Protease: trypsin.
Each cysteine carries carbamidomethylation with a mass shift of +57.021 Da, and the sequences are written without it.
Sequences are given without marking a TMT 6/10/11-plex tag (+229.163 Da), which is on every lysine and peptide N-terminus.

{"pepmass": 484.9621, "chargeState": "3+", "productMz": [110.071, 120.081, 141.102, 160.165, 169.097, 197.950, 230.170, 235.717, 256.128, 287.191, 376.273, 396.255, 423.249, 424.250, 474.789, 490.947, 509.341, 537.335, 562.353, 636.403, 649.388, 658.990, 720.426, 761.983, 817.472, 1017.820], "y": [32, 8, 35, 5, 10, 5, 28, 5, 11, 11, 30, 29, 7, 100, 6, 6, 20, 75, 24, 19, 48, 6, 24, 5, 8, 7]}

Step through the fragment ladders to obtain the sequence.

The neutral mass of the precursor (m/z 484.9621, 3+) is 1451.864 Da.

y series, C-terminal end first, starting from the mass of water plus a proton (19.018):
y1 376.273: +357.255 = K(+229.16)
y2 562.353: +186.080 = W
y3 649.388: +87.035 = S
y4 720.426: +71.038 = A
y5 817.472: +97.046 = P
The whole peptide (MH+) lies 635.40 above the last y ion, matching a gap, left open

Start at 1.007 (a proton) and follow the b series from the N-terminus:
b1 287.191: +286.184 = G with the terminal +229.16
b2 424.250: +137.059 = H
b3 537.335: +113.085 = L/I
b4 636.403: +99.068 = V

The matched peptide is GHLVPASWK, calculated mass 1451.865 Da. Note that the steps do not separate L from I.

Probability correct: 99%
Identified fragments: 424.250 b2 | 537.335 b3 | 649.388 y3 | 141.102 int(PA-28) | 110.071 H immonium | 376.273 y1 | 396.255 a2 | 230.170 intact tag | 720.426 y4 | 562.353 y2 | 509.341 a3 | 636.403 b4 | 287.191 b1 | 256.128 int(PAS) | 169.097 int(PA) | 817.472 y5